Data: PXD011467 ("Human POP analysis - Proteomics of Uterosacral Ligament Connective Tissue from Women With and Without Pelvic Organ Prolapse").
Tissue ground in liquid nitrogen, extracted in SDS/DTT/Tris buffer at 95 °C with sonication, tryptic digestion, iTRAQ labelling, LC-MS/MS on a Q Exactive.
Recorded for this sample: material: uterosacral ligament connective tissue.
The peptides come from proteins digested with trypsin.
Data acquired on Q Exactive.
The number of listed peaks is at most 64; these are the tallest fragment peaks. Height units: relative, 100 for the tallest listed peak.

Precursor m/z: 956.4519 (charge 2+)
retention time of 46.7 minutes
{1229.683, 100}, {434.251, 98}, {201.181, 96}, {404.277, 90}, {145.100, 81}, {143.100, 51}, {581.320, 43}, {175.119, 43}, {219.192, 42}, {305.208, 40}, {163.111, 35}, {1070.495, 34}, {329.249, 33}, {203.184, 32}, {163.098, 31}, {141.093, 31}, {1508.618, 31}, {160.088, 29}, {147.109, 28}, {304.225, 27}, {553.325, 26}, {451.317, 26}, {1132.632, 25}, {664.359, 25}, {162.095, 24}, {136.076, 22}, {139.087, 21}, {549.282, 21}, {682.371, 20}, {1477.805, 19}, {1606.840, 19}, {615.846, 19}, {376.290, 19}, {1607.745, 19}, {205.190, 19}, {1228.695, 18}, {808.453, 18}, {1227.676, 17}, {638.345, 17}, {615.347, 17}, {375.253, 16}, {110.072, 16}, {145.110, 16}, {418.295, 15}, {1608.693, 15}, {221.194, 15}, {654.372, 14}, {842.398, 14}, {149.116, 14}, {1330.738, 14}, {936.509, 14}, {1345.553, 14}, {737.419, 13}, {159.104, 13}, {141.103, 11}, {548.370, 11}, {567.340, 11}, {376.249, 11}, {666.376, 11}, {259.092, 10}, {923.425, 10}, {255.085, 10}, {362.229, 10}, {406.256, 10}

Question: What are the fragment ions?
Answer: y1 +R at 175.119, y4 +TC[Carbamidomethyl]I at 549.282, y8 at 923.425, y9 +F at 1070.495, y11 +C[Carbamidomethyl]D at 1345.553, y12 +Y at 1508.618, b1 +[iTRAQ8plex]-V at 404.277, b2 +Y at 567.340, b4 +C[Carbamidomethyl]D at 842.398, a1 at 376.290, Imm-Y at 136.076

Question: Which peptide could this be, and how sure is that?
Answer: {"[iTRAQ8plex]-VYC[Carbamidomethyl]DFSTGETC[Carbamidomethyl]IR": "fairly high"}

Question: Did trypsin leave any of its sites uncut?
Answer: Missed cleavages: none.